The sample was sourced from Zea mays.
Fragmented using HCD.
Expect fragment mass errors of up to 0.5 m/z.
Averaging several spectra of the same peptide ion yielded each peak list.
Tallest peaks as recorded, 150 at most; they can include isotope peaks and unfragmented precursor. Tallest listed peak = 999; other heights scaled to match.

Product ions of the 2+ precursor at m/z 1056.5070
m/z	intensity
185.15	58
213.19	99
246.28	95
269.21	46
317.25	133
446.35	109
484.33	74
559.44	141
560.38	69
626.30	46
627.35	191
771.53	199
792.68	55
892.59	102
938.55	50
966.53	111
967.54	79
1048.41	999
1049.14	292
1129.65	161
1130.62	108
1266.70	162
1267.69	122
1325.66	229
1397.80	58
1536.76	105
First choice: QTLWDAMHTEQPDLEAVK (confidence 99%)
PTMs: none
Cleavages seen: 9 of 17
Residues the ladder does not order: Q1-W4, D5-A6, T9-Q11, P12-D13, V17-K18
Matched peaks:
1048.41 → p-NH3^2
771.53 → y7
627.35 → b5-NH3
1266.70 → y11
1129.65 → y10
559.44 → y5
317.25 → y3
1267.69 → y11 M+1
966.53 → b8-NH3
446.35 → y4
1130.62 → y10 M+1
1536.76 → b13-NH3
213.19 → b2-NH3
246.28 → y2
967.54 → b8-NH3 M+1
560.38 → y5 M+1
1397.80 → y12
792.68 → y14^2
626.30 → b5-H2O